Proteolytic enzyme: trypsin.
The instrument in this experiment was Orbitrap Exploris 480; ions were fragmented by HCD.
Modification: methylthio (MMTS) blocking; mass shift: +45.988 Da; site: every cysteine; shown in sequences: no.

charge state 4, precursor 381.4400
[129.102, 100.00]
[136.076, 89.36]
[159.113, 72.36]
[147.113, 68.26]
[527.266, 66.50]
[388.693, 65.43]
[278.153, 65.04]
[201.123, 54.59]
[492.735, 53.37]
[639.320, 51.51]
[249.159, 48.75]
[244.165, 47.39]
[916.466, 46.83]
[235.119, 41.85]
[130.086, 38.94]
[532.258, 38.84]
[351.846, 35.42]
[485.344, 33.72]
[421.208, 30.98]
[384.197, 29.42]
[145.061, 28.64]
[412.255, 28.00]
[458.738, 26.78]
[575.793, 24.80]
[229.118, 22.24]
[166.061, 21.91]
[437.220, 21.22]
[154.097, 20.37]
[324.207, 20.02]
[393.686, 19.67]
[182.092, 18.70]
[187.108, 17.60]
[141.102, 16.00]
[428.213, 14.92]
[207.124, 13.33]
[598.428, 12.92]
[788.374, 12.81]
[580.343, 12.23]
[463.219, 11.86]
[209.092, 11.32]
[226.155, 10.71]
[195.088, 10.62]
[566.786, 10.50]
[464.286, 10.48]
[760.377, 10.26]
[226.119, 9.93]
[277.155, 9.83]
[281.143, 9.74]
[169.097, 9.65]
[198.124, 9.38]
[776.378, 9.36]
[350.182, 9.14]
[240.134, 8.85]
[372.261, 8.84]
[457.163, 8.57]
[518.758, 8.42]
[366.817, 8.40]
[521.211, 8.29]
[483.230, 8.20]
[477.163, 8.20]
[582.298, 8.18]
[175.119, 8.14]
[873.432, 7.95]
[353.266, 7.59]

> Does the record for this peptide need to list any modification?
Nope.

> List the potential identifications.
GSVEPHGVNRPDMK, probability 0.99

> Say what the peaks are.
m/z 129.102: y1-H2O+
m/z 130.086: y1-NH3+
m/z 145.061: b2+
m/z 147.113: y1+
m/z 226.119: b3-H2O+
m/z 278.153: y2+
m/z 351.846: y9+++
m/z 384.197: y10+++
m/z 458.738: y8++
m/z 483.230: internal-NRPD
m/z 518.758: y9-NH3++
m/z 527.266: y9++
m/z 566.786: y10-H2O++
m/z 575.793: y10++
m/z 760.377: y6+
m/z 916.466: y8+

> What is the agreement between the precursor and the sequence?
That is an error of -3.2 ppm, since the calculated m/z is 381.4412.

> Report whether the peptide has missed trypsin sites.
No missed sites.

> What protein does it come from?
non-specific serine/threonine protein kinase (AXG93_2190s1300, A0A176WGF7), residues 911 to 924 (shared; other genes: 2).